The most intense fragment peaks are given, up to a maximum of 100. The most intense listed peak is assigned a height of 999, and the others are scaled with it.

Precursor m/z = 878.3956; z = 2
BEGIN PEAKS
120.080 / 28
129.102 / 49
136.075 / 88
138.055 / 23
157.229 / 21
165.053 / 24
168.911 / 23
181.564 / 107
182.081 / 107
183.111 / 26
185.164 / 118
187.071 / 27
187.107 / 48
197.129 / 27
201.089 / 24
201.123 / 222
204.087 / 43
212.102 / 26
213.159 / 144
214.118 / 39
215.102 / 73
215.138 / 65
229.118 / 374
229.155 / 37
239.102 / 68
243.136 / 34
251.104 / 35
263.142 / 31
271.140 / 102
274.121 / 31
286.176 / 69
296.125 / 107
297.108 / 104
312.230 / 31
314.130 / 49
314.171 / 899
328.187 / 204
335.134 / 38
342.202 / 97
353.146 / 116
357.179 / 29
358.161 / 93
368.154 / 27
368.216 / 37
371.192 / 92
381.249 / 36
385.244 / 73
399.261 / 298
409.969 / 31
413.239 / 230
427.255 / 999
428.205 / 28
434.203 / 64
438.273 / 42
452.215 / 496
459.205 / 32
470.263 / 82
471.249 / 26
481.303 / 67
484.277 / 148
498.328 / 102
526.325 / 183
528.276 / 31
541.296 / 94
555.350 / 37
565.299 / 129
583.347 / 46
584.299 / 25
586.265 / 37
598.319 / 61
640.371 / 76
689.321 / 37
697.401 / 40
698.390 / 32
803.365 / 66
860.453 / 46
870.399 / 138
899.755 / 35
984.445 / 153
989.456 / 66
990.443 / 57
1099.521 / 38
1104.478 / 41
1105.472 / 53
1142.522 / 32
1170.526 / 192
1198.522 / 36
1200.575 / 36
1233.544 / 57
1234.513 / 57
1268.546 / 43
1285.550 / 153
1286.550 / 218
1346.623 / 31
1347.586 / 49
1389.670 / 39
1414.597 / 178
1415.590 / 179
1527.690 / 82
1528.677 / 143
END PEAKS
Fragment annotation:
mz,ion
182.081,y1+
297.108,y2+
870.399,y8+
984.445,y9+
1170.526,y10+
1285.550,y11+
1414.597,y12+
1527.690,y13+
229.118,b2+
342.202,b3+
471.249,b4+
586.265,b5+
1099.521,b9+
1200.575,b10+
201.123,a2+
358.161,internal-LED
136.075,immonium Y
1286.550,y11+ iso1
1415.590,y12+ iso1
Suggested sequence: VELEDWNGRTSTADY
Match probability: 99%
Mods: none; Matched intensity: 26%; Cleavages seen: 10 of 14; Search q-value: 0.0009; Observed mass: 1754.777 Da

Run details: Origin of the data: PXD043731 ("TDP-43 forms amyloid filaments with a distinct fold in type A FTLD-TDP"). Sample source (organism): Homo sapiens. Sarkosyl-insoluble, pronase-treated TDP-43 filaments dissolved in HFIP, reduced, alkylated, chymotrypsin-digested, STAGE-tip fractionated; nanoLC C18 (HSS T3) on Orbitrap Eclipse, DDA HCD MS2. Proteolytic enzyme: chymotrypsin. Run on Orbitrap Eclipse, fragmented with HCD.